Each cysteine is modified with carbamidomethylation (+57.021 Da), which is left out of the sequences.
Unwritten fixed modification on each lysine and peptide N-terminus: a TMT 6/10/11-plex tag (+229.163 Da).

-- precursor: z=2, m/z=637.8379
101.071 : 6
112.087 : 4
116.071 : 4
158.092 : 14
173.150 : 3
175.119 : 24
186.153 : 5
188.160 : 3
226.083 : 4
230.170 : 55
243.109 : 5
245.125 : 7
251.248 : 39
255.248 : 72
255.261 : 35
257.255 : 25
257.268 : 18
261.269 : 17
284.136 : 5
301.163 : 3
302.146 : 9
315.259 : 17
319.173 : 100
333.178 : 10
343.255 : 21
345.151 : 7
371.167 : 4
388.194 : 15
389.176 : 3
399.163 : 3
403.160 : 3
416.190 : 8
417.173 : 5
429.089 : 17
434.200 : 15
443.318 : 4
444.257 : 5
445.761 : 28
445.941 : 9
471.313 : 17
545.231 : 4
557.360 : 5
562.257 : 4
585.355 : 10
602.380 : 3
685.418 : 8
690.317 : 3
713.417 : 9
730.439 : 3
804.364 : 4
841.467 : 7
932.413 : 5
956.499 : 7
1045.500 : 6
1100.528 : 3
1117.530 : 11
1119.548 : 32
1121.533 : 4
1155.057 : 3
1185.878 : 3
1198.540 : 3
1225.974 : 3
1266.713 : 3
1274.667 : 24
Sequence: LQNQQN(deam)GSR
Certainty: high
Next best: none close
Mods: deamidation on N6
Molecular formula: C48[13C]4H88N17[15N]O19
Theoretical neutral mass: 1273.6578 Da
Explained intensity: 49%
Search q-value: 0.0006
Source protein: Mitochondrial glutamate carrier 1 (A0A3Q2CF16)
Protein positions: 36-44
Observed mass: 1273.661 Da
Peak assignments:
imm(Q) 101.071
imm(R-NH3) 112.087
y1-NH3 158.092
y1 175.119
intact tag 230.170
y2-NH3 245.125
y3-H2O 301.163
y3-NH3 302.146
a1 315.259
y3 319.173
b1 343.255
int. QNQ 371.167
y4-H2O 416.190
y4-NH3 417.173
y4 434.200
a2 443.318
b2 471.313
y5-NH3 545.231
a3 557.360
y5 562.257
b3 585.355
a4 685.418
y6 690.317
b4 713.417
y7 804.364
b5 841.467
y8 932.413
b6 956.499
p 1274.667

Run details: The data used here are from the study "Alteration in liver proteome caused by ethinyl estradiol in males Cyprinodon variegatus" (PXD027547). Sample: Cyprinodon variegatus. Protease used: trypsin. Source instrument: LTQ Orbitrap Elite.